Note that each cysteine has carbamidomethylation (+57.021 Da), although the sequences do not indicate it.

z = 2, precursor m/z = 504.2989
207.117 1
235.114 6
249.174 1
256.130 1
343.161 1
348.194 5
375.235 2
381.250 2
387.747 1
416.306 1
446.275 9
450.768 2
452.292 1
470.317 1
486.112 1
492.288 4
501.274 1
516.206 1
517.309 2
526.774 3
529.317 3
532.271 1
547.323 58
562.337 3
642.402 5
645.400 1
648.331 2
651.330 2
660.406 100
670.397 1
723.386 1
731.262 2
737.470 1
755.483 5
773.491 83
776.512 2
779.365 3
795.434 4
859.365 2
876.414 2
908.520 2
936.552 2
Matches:
1. AYILTAISR [99%]
Chemical formula: C46H78N12O13
Mass error: +2.1 ppm
Share of listed intensity explained: 82%
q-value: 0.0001
Precursor neutral mass: 1006.583 Da
Identified fragments: y3 (375.235), y4 (446.275), y5 (547.323), y6 (660.406), y7 (773.491), y8 (936.552), b3 (348.194), y5-18 (529.317), y6-18 (642.402), y7-18 (755.483)

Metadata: Sample organism: Phytophthora nicotianae. Sample conditions: material: zoospore flagella membrane fraction; time: zoospore stage; medium: V8 liquid medium, then 2% water agar for 7 days, zoospores released in water; extract: membrane-enriched (Mem-PER), SDS-PAGE gel band in-gel tryptic digest. Proteins were proteolysed with trypsin. The experiment used timsTOF Pro as its mass spectrometer.